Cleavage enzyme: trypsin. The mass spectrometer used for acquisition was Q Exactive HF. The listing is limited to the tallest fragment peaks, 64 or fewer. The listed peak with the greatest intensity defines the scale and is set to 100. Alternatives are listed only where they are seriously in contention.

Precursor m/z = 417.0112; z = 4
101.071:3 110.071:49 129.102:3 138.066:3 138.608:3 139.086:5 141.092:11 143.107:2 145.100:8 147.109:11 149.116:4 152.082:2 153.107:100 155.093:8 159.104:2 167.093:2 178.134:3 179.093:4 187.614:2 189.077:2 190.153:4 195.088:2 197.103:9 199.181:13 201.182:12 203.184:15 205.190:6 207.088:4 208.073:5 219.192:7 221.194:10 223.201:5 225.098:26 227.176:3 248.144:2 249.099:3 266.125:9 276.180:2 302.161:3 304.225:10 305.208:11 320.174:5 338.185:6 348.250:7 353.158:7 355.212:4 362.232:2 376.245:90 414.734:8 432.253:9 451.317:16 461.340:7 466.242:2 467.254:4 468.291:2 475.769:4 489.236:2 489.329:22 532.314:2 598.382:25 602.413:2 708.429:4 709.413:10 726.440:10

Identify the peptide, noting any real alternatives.
1) (itraq8)-ALLLSHQFK(itraq8)	0.99

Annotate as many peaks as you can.
101.071 immonium Q, 110.071 immonium H, 197.103 int(SH-CO), 199.181 int(LL-CO), 207.088 int(SH-H2O), 225.098 int(SH), 227.176 int(LL), 266.125 int(HQ), 305.208 intact tag, 348.250 a1, 355.212 y6^3, 376.245 b1, 432.253 y4^2, 451.317 y1, 461.340 a2, 467.254 y5-NH3^2, 475.769 y5^2, 489.329 b2, 532.314 y6^2, 598.382 y2, 602.413 b3, 708.429 y3-H2O, 709.413 y3-NH3, 726.440 y3

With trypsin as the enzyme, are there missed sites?
Missed cleavages: none.

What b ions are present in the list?
b1, b2 and b3.